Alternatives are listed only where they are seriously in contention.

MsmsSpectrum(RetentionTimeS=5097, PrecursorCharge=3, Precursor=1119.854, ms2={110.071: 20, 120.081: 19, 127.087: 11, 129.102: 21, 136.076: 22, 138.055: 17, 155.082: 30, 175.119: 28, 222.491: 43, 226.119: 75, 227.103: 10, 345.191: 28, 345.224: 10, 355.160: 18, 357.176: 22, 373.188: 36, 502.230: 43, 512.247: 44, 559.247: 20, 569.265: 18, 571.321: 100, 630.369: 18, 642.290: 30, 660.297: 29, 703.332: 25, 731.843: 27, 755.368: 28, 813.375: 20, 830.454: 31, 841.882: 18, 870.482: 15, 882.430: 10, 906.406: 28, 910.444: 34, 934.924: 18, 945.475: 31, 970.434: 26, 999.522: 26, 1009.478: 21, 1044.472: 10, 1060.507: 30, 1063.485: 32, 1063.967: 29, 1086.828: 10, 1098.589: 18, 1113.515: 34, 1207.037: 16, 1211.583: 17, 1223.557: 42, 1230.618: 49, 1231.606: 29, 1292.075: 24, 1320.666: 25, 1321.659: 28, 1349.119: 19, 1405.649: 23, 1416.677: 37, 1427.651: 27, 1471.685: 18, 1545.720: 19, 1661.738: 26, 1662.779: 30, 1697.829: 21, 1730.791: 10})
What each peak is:
| m/z | ion |
|---|---|
| 175.119 | y1 |
| 345.224 | y3 |
| 630.369 | y5 |
| 830.454 | y7 |
| 945.475 | y8 |
| 1060.507 | y9 |
| 1230.618 | y11 |
| 1416.677 | y13 |
| 1730.791 | y17 |
| 1044.472 | y20(2+) |
| 1223.557 | y24(2+) |
| 1292.075 | y25(2+) |
| 1427.651 | y28(2+) |
| 1086.828 | y32(3+) |
| 1207.037 | b25(2+) |
| 1063.967 | y21-H2O(2+) |
| 357.176 | int GEGI |
| 110.071 | imm(H) |
| 120.081 | imm(F) |
| 136.076 | imm(Y) |
Top hit: [+42.0106]-GGAFEGTLHGPFGHGYGEGAGEGIDDAEWVVAR
ID confidence: good
Mods: acetylation on the N-terminus
Intensity explained: 29%
Cleavages seen: 14 of 32
Protein's organism: Homo sapiens
Observed mass: 3356.540 Da

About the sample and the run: The analysed material came from Homo sapiens. The sample: material: bladder tissue; method: LC-MS/MS, Q Exactive HF. Cleavage enzyme: trypsin. Ion dissociation was performed by HCD.